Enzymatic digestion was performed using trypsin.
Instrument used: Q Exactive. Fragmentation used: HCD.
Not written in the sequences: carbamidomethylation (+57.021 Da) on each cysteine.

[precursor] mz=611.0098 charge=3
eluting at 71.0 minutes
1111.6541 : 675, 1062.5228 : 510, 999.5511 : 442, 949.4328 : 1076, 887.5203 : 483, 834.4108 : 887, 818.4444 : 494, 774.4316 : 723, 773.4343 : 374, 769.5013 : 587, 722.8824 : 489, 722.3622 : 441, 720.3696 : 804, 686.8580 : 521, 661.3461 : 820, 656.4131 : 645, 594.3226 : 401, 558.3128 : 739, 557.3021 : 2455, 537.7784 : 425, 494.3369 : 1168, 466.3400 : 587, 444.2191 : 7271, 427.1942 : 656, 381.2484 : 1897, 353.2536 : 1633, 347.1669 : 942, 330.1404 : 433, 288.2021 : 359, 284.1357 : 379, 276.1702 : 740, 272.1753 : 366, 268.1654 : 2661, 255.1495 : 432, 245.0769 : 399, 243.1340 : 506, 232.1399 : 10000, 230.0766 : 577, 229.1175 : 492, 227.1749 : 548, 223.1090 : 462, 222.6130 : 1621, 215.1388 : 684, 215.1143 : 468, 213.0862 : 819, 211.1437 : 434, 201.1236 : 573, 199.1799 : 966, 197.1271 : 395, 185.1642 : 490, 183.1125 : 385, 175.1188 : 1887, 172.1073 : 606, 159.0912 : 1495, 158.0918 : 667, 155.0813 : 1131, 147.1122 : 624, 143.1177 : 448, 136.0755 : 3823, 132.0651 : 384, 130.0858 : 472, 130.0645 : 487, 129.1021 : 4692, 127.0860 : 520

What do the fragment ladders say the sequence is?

The precursor at m/z 611.0098, charge 3+, has a neutral mass of 1830.008 Da.

The y series goes from the C-terminus, and its starting value is water plus a proton (19.018):
y1 175.1188: +156.1010 = R
y2 232.1399: +57.0211 = G
y3 347.1669: +115.0270 = D
y4 444.2191: +97.0522 = P
y5 557.3021: +113.0830 = L/I
y6 720.3696: +163.0675 = Y
y7 834.4108: +114.0412 = N
y8 949.4328: +115.0220 = D
y9 1062.5228: +113.0900 = L/I
Interval from the last y ion to the full peptide (MH+): 768.49 = a gap of unknown composition

b ladder, starting at 1.007 for a proton, read from the N-terminus:
b2 276.1702: +275.1629 = tentatively F + K, order unknown
b(n) 656.4131: +380.2429 = a gap of unknown composition
b(n) 769.5013: +113.0882 = L/I
b(n) 1111.6541: +342.1528 = a gap of unknown composition

The steps fix (275.1629 Da)(380.2429 Da)LLDNYLPDGR, where a mass stands for residues that they leave open. L is written for L/I.

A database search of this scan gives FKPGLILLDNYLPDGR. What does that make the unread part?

FK accounts for the 275.1629 gap (calc. 275.163).
PGLI accounts for the 380.2429 gap (calc. 380.242).
Calculated mass 1830.004 Da; observed 1830.008 Da.

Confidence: firm
What each peak is: 127.0860 (internal PG-28), 136.0755 (Imm-Y), 155.0813 (internal PG), 158.0918 (y1-17), 175.1188 (y1), 199.1799 (internal LI-28), 201.1236 (internal LD-28), 211.1437 (internal LP), 213.0862 (internal PD), 215.1143 (y2-17), 222.6130 (y4(2+)), 227.1749 (internal LI), 229.1175 (internal LD), 230.0766 (internal DN), 232.1399 (y2), 268.1654 (internal PGL), 276.1702 (b2), 330.1404 (y3-17), 347.1669 (y3), 381.2484 (internal PGLI), 427.1942 (y4-17), 444.2191 (y4), 494.3369 (internal PGLIL), 557.3021 (y5), 656.4131 (b6), 720.3696 (y6), 769.5013 (b7), 834.4108 (y7), 949.4328 (y8), 1062.5228 (y9), 1111.6541 (b10)